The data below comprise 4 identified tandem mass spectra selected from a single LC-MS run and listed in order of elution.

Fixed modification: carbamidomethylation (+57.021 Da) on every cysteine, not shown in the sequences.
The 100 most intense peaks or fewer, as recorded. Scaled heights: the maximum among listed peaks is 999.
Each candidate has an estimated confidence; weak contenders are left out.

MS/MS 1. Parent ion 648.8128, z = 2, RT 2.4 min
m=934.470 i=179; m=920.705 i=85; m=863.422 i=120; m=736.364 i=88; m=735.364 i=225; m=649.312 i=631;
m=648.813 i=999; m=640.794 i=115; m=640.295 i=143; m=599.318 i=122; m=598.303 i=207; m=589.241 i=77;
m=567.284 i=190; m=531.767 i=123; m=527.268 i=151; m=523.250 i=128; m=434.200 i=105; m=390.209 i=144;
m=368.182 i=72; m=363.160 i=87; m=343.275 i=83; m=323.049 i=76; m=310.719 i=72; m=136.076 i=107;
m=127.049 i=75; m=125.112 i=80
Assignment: YAQAQHAHAGSR
Probability correct: 0.99
Intensity explained: 85%
Backbone bonds with an ion: 8 of 11
Protein: Nidogen-2 (Nid2, B5DFC9)
Fragment ions: 648.81 (precursor^2+) | 649.31 (precursor^2+ 13C) | 735.36 (y7) | 598.30 (y6) | 567.28 (y11^2+) | 934.47 (y9) | 527.27 (y5) | 390.21 (y4) | 640.30 (precursor-NH3^2+) | 523.25 (y10-NH3^2+) | 531.77 (y10^2+) | 863.42 (y8) | 640.79 (precursor-NH3^2+ 13C) | 136.08 (immonium Y) | 434.20 (b4) | 736.36 (y7 13C) | 363.16 (b3) | 368.18 (y7^2+)

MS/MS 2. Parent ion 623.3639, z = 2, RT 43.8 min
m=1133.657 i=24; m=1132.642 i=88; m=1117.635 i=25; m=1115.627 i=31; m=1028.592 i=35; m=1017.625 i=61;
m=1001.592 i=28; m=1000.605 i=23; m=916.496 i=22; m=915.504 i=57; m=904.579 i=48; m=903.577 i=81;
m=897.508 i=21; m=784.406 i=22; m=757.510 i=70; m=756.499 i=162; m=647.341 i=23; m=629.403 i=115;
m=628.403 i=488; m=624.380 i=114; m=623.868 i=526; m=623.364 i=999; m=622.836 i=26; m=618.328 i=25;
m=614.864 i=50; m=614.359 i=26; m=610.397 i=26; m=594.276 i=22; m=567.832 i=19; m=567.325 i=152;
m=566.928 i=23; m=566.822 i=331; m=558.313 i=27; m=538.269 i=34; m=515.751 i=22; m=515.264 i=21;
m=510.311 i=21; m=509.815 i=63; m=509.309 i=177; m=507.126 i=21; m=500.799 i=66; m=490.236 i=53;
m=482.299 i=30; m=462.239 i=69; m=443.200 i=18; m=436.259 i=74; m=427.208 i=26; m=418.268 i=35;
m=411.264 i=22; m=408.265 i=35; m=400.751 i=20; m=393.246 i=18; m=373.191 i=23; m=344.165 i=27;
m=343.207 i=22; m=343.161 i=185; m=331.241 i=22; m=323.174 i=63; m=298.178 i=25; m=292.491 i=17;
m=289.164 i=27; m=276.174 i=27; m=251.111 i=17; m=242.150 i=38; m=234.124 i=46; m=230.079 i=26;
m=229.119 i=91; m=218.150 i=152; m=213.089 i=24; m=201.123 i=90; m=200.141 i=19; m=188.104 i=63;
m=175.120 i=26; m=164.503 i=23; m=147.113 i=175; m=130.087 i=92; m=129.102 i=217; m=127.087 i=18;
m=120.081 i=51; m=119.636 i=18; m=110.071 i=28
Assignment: IDNFKPLSLAK
Probability correct: 0.99
Intensity explained: 81%
Backbone bonds with an ion: 9 of 10
Protein: Transmembrane protein 43 (Tmem43, Q5XIP9)
Fragment ions: 623.36 (precursor^2+) | 623.87 (precursor^2+ 13C) | 628.40 (y6) | 566.82 (y10^2+) | 129.10 (y1-H2O) | 343.16 (b3) | 509.31 (y9^2+) | 147.11 (y1) | 756.50 (y7) | 218.15 (y2) | 567.33 (y10^2+ 13C) | 629.40 (y6 13C) | 130.09 (y1-NH3) | 229.12 (b2) | 201.12 (a2) | 1132.64 (y10) | 903.58 (y8) | 462.24 (a4) | 500.80 (y9-NH3^2+) | 509.82 (y9^2+ 13C) | 1017.63 (y9) | 915.50 (b8) | 490.24 (b4) | 120.08 (immonium F) | 614.86 (precursor-NH3^2+) | 904.58 (y8 13C) | 418.27 (y4) | 1028.59 (b9) | 1115.63 (y10-NH3) | 482.30 (internal PLSLA) | 344.17 (b3 13C) | 276.17 (internal FK) | 558.31 (y10-NH3^2+) | 614.36 (precursor-H2O^2+) | 230.08 (internal DN) | 610.40 (y6-H2O) | 618.33 (b5) | 298.18 (internal PLS) | 1000.61 (y9-NH3) | 411.26 (internal PLSL) | 331.24 (y3) | 200.14 (y2-H2O)

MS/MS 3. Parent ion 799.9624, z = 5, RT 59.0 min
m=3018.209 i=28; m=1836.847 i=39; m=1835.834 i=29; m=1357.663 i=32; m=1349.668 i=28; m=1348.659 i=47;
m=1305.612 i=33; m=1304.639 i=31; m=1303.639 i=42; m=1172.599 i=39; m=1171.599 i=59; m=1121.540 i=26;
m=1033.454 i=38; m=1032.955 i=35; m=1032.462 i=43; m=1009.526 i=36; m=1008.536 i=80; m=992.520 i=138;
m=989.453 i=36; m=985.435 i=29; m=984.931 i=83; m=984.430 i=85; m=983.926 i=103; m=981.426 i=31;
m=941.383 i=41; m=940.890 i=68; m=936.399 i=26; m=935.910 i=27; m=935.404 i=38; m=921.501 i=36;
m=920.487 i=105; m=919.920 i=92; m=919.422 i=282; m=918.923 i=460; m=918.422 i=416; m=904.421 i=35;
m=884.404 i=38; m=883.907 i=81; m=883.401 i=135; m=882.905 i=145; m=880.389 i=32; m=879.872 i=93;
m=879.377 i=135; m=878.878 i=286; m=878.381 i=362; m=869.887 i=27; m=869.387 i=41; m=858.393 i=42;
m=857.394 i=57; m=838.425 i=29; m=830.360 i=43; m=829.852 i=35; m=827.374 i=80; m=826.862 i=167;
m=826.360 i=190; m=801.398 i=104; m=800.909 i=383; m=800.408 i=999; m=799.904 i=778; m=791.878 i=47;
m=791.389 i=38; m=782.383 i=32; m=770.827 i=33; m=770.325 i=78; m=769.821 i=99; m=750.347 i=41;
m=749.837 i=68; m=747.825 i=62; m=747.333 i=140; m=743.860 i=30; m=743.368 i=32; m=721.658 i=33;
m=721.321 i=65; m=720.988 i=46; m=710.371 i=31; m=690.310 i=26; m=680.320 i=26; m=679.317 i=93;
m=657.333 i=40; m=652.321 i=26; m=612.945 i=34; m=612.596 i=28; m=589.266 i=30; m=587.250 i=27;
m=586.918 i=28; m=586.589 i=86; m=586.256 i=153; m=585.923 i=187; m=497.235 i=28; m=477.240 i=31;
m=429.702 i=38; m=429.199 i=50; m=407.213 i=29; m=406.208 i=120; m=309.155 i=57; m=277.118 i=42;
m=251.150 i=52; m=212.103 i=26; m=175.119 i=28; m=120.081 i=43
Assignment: SGYEFADDRHTCVLIAPPPNPCLDGSHTCAPEGQAR
Probability correct: 0.90
Intensity explained: 53%
Backbone bonds with an ion: 13 of 35
Protein: Nidogen-2 (Nid2, B5DFC9)
Fragment ions: 918.92 (b16^2+ 13C) | 918.42 (b16^2+) | 878.38 (y16^2+) | 878.88 (y16^2+ 13C) | 919.42 (b16^2+ 13C2) | 826.36 (b14^2+) | 585.92 (y16^3+) | 826.86 (b14^2+ 13C) | 586.26 (y16^3+ 13C) | 882.91 (b15^2+) | 879.38 (y16^2+ 13C2) | 883.40 (b15^2+ 13C) | 406.21 (internal PPPN) | 983.93 (y18^2+) | 769.82 (b13^2+) | 879.87 (y16^2+ 13C3) | 919.92 (b16^2+ 13C3) | 586.59 (y16^3+ 13C2) | 984.43 (y18^2+ 13C) | 984.93 (y18^2+ 13C2) | 883.91 (b15^2+ 13C2) | 770.33 (b13^2+ 13C) | 749.84 (y14^2+) | 721.32 (y20^3+ 13C) | 309.16 (internal PPN) | 720.99 (y20^3+) | 830.36 (y15^2+ 13C) | 120.08 (immonium F) | 1032.46 (y19^2+) | 277.12 (internal EF) | 869.39 (y16-H2O^2+) | 657.33 (y6) | 1836.85 (b16 13C) | 884.40 (b15^2+ 13C3) | 935.40 (y17^2+) | 1033.45 (y19^2+ 13C2) | 989.45 (y9) | 829.85 (y15^2+) | 1032.96 (y19^2+ 13C) | 770.83 (b13^2+ 13C2) | 721.66 (y20^3+ 13C2) | 710.37 (y7-H2O) | 1835.83 (b16) | 407.21 (internal PPPN 13C) | 985.44 (y18^2+ 13C3) | 175.12 (y1) | 869.89 (y16-H2O^2+ 13C) | 935.91 (y17^2+ 13C) | 212.10 (internal PN)

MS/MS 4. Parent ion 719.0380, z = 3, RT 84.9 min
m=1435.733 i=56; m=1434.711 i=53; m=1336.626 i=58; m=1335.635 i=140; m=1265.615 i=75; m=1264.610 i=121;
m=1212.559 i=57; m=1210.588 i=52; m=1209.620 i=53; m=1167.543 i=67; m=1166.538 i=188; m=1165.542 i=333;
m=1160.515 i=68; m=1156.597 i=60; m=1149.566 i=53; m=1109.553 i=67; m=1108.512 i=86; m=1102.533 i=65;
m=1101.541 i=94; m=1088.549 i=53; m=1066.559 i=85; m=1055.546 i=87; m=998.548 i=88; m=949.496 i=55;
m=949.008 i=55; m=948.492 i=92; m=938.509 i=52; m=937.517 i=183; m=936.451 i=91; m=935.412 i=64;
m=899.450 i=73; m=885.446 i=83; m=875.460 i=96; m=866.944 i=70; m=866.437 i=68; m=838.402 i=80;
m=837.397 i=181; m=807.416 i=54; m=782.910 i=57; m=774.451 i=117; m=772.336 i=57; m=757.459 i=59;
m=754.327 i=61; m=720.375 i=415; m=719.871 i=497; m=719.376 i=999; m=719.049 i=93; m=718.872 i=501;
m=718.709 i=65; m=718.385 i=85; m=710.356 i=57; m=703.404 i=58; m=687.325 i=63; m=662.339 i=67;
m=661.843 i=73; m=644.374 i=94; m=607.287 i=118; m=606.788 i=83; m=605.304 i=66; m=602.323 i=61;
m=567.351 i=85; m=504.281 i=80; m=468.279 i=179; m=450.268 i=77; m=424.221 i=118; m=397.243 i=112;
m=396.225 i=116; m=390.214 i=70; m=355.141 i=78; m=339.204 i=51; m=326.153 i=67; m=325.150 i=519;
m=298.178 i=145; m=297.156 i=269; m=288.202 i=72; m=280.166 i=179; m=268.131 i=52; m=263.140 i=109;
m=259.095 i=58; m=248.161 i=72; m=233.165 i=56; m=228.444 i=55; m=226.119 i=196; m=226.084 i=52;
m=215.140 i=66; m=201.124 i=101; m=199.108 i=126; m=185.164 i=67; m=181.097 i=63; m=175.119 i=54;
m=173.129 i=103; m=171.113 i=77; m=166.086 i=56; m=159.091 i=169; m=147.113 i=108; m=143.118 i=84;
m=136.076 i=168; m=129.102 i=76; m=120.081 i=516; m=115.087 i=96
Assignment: (-17.03)-QNVVPTVVAVGGDVDM(+15.99)DVLTK
Probability correct: 0.99
Intensity explained: 31%
Backbone bonds with an ion: 11 of 20
Protein: Collagen alpha-2(VI) chain (Col6a2, A6JKC0)
Fragment ions: 325.15 (b3) | 1165.54 (y11) | 297.16 (a3) | 1166.54 (y11 13C) | 837.40 (y7) | 280.17 (internal VPT-H2O) | 468.28 (internal PTVVA) | 298.18 (internal VPT) | 1335.64 (y13) | 1264.61 (y12) | 424.22 (b4) | 396.23 (a4) | 397.24 (internal VVPT) | 147.11 (y1) | 1101.54 (y11-CH4SO) | 1108.51 (y10) | 567.35 (internal PTVVAV) | 838.40 (y7 13C) | 129.10 (y1-H2O) | 1265.62 (y12 13C) | 248.16 (y2) | 866.94 (y17^2+ 13C) | 866.44 (y17^2+) | 1167.54 (y11 13C2) | 326.15 (b3 13C) | 605.30 (b6-NH3) | 1434.71 (y14) | 226.08 (b2)

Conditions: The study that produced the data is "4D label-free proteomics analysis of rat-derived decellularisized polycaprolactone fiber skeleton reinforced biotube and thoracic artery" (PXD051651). The biological source of the sample is Rattus norvegicus. The study profiles the proteins in two decellularized rat-derived scaffolds to judge their capacity to induce vascular regeneration as vascular grafts. It compares a decellularized polycaprolactone fiber skeleton reinforced biotube with decellularized thoracic artery using label-free proteomics. Decellularized scaffolds trypsin-digested; peptides separated on EASY-nLC 1000 nano-UHPLC, NSI ionization, analysed label-free (4D) on Orbitrap Exploris 480. Experimental condition: material: decellularized polycaprolactone fiber reinforced biotube. The proteins underwent trypsin digestion. Fragmented using HCD.